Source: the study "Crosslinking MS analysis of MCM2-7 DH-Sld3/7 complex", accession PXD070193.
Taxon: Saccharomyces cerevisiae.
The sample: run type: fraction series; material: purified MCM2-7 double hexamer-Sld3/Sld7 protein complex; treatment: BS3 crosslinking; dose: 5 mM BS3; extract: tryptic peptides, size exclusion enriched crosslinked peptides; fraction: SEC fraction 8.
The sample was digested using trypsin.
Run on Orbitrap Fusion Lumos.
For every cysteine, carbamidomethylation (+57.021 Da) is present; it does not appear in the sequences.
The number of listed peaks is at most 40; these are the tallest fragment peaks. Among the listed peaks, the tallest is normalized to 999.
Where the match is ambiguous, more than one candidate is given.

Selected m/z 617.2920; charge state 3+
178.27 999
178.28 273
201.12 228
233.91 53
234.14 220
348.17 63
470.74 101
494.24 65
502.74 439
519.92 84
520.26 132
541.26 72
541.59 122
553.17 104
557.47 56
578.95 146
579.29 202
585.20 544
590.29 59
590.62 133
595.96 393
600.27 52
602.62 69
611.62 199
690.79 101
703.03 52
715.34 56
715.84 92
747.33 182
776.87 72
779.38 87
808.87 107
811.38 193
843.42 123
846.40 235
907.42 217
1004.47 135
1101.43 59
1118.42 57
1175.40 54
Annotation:
234.14 → y2
348.17 → y6++
907.42 → y8
1004.47 → y9
502.74 → y9++
690.79 → y12++
747.33 → y13++
811.38 → y14++
541.26 → y14+++
578.95 → y15+++
846.40 → b7
715.84 → b12++
808.87 → b14++
843.42 → y8-CH4SO
470.74 → y9-CH4SO++
779.38 → y14-CH4SO++
715.34 → b6-NH3
201.12 → a2
595.96 → parent-CH4SO+++
611.62 → parent-NH3+++
541.59 → y14+++ M+1
579.29 → y15+++ M+1
Hits:
1. DLKLDM[Oxidation]NPPDM[Oxidation]KGESK [0.99]
Mods: oxidation on M6 and oxidation on M11; Theoretical neutral mass: 1848.8598 Da; Precursor error: -3.0 ppm; Share of listed intensity explained: 56%; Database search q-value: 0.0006; Source protein: DNA replication regulator SLD3 (SLD3, P53135); Protein positions: 134-149; Taxon: Saccharomyces cerevisiae